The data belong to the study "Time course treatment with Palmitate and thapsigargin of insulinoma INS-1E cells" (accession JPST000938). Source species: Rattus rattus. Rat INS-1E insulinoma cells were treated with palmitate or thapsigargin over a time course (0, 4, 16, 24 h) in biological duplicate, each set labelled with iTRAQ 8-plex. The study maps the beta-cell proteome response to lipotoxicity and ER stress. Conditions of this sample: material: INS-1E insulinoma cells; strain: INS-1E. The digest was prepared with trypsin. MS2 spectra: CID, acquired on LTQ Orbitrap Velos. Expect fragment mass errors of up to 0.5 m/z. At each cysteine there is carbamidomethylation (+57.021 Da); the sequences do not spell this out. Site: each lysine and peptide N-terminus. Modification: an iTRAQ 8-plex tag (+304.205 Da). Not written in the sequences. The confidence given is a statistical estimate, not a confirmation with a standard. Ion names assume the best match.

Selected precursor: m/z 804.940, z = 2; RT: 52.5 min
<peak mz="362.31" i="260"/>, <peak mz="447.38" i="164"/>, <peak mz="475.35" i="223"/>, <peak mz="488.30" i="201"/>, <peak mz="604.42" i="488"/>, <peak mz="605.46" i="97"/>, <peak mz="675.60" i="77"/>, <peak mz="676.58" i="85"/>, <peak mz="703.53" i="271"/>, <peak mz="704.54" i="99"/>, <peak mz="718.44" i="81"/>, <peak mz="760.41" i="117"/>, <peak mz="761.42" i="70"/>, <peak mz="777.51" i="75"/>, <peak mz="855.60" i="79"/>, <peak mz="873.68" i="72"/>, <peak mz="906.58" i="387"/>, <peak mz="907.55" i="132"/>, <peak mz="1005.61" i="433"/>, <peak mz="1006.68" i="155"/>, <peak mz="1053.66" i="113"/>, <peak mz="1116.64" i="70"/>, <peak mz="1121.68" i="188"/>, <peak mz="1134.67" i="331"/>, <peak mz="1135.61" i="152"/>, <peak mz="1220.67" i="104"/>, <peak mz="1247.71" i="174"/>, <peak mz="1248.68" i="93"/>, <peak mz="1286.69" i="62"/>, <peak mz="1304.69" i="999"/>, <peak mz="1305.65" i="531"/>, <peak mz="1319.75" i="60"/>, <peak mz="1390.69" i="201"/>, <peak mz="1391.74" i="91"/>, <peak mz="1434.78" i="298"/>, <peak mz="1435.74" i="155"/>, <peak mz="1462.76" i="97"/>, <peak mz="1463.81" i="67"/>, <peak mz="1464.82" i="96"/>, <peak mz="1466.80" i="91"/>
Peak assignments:
488.30,y4
718.44,y6
906.58,y8
1005.61,y9
1134.67,y10
1247.71,y11
362.31,b1
475.35,b2
604.42,b3
703.53,b4
1121.68,b8
1220.67,b9
1319.75,b10
1434.78,b11
1116.64,y10-H2O
873.68,b6-H2O
447.38,a2
675.60,a4
605.46,b3 iso1
704.54,b4 iso1
907.55,y8 iso1
1006.68,y9 iso1
1135.61,y10 iso1
1248.68,y11 iso1
1435.74,b11 iso1
Top candidate: GLEVTSTEVVDR
How sure: 0.99
Alternatives: none
PTMs: only the fixed ones; Monoisotopic mass: 1607.8673 Da; Explained intensity: 63%; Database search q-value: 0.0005; Precursor neutral mass: 1607.865 Da